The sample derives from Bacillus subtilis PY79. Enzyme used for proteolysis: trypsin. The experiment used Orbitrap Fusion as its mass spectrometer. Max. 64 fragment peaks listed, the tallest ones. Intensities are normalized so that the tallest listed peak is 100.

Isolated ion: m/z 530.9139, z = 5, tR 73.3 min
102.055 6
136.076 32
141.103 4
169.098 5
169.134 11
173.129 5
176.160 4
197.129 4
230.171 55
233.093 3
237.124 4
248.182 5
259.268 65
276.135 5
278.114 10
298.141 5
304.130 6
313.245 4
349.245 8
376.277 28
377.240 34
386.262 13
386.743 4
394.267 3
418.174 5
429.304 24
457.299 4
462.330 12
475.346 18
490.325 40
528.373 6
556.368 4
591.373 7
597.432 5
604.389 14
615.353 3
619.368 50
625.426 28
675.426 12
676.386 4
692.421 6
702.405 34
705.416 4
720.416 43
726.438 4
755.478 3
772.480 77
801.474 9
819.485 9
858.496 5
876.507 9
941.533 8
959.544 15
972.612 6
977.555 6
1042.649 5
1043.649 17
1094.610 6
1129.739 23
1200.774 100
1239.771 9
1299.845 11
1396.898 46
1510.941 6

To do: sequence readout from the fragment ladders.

Converting the precursor at m/z 530.9139 (5+) to neutral mass gives 2649.533 Da.

From the C-terminus, the y series, with water plus one proton (19.018) as its origin:
y1 376.277: +357.259 = K(+229.16)
y2 475.346: +99.069 = V
y3 604.389: +129.043 = E
y4 675.426: +71.037 = A
y5 772.480: +97.054 = P
y6 1129.739: +357.259 = K(+229.16)
y7 1200.774: +71.035 = A
y8 1299.845: +99.071 = V
y9 1396.898: +97.053 = P
y10 1510.941: +114.043 = N
Subtract the last y ion from the whole peptide (MH+): 1139.60 = unidentified residues

b ladder as read from the N-terminus, with a proton (1.007) as the base:
b1 377.240: +376.233 = F with the terminal +229.16
b2 490.325: +113.085 = L/I
b3 619.368: +129.043 = E
b4 720.416: +101.048 = T
b5 819.485: +99.069 = V
b6 876.507: +57.022 = G
b7 977.555: +101.048 = T

Given the precursor mass, the b ion at 977.555 and the y ion at 1510.941 break bonds that are 163.05 apart: Y

(+229.16)-FIETVGTYNPVAK(+229.16)PAEVK(+229.16) is the matched peptide, and its calculated mass is 2649.535 Da. The steps do not tell L from I, so the letters chosen there are not shown by the ladders.

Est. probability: 0.99
Peaks accounted for: y1 376.277, y2 475.346, y3 604.389, y4 675.426, y5 772.480, y5^2 386.743, y6 1129.739, y7 1200.774, y8 1299.845, y9 1396.898, y10 1510.941, b1 377.240, b2 490.325, b3 619.368, b4 720.416, b5 819.485, b6 876.507, b7 977.555, y6-18^2 556.368, b4-18 702.405, b5-18 801.474, b6-18 858.496, b7-18 959.544, a1 349.245, a2 462.330, a3 591.373, a4 692.421, int. PA-28 141.103, int. PA 169.098, int. PV-28 169.134, int. PV 197.129, int. YN 278.114, int. PAE 298.141, int. AK(+229.16) 429.304, int. VAK(+229.16) 528.373, int. PVAK(+229.16) 625.426, Imm-E 102.055, Imm-Y 136.076, whole tag 230.171